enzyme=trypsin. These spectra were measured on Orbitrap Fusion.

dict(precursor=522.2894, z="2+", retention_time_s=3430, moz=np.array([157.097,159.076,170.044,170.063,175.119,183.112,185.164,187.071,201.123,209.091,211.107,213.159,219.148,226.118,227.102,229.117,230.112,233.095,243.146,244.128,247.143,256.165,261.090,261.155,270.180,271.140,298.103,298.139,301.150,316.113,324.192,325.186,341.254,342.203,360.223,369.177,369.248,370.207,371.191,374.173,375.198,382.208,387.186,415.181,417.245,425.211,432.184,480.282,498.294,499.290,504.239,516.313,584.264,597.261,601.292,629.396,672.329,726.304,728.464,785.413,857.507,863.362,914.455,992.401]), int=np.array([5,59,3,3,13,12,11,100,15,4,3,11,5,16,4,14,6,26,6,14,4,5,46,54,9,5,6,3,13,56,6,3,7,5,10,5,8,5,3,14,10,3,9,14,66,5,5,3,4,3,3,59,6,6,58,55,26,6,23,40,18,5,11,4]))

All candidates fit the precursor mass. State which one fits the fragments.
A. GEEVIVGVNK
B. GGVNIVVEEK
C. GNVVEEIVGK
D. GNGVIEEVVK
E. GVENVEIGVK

Candidate A. Totals of matched b and y ions: 10 for A, 0 for B, 2 for C, 0 for D and 1 for E.

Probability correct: 99%
Assignments:
ion	m/z
internal VG	157.097
a2	159.076
internal VI-CO	185.164
b2	187.071
internal EV-CO	201.123
internal EV-H2O	211.107
internal VI	213.159
internal EV	229.117
y2-H2O	243.146
y2-NH3	244.128
internal VGV	256.165
y2	261.155
internal IVG	270.180
internal GVN	271.140
b3-H2O	298.103
b3	316.113
internal EVI-H2O	324.192
internal EVI	342.203
y3	360.223
internal VIVG	369.248
internal VGVN	370.207
a4	387.186
b4	415.181
y4	417.245
y5-NH3	499.290
y5	516.313
y6	629.396
y7	728.464
y8	857.507
Probably co-isolated: MELAPEAER (2+), giving y1 175.119, b2 261.090, b3 374.173, y3 375.198, y4 504.239, y5 601.292, y6 672.329, y7 785.413, y8 914.455